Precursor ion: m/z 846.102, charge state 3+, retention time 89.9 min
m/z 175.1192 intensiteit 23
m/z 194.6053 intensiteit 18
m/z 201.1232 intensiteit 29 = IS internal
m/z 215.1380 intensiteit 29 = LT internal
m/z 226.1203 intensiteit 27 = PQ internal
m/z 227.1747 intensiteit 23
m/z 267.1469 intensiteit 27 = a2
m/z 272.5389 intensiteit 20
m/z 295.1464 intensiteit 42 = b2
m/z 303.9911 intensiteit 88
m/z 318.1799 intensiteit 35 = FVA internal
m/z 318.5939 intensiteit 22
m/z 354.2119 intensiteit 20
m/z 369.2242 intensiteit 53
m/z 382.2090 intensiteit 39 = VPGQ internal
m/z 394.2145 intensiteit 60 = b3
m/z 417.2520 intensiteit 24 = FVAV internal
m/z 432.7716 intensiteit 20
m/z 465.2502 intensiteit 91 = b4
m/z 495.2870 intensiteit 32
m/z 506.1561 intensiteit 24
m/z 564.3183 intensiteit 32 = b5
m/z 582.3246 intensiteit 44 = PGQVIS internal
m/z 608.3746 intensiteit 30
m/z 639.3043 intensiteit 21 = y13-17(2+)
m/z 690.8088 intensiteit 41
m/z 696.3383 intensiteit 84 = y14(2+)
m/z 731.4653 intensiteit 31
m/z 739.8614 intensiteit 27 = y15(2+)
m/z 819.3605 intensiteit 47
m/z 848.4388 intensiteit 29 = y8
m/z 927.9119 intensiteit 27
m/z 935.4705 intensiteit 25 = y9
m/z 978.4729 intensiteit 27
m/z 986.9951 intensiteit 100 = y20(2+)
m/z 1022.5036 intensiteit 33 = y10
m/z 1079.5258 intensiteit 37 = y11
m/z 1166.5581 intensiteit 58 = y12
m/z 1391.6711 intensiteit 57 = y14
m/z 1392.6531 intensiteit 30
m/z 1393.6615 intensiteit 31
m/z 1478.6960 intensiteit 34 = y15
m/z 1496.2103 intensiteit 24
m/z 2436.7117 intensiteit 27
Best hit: FFVAVPGQVISPQSGSSGTDLTVDK
Certainty: 0.90
Mods: none
Theoretical neutral mass: 2535.2857 Da
Intensity explained: 60%
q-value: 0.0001
Protein: C-Jun-amino-terminal kinase-interacting protein 4 (SPAG9, A0A3Q1NAH5)
Protein's organism: Bos taurus
Precursor neutral mass: 2535.284 Da

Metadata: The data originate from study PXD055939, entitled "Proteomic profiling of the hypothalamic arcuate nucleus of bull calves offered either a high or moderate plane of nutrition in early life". Source organism: Bos taurus. Sample conditions: material: hypothalamic arcuate nucleus. Proteins were subjected to digestion with trypsin. Precursors were fragmented using HCD; instrument: Q Exactive HF.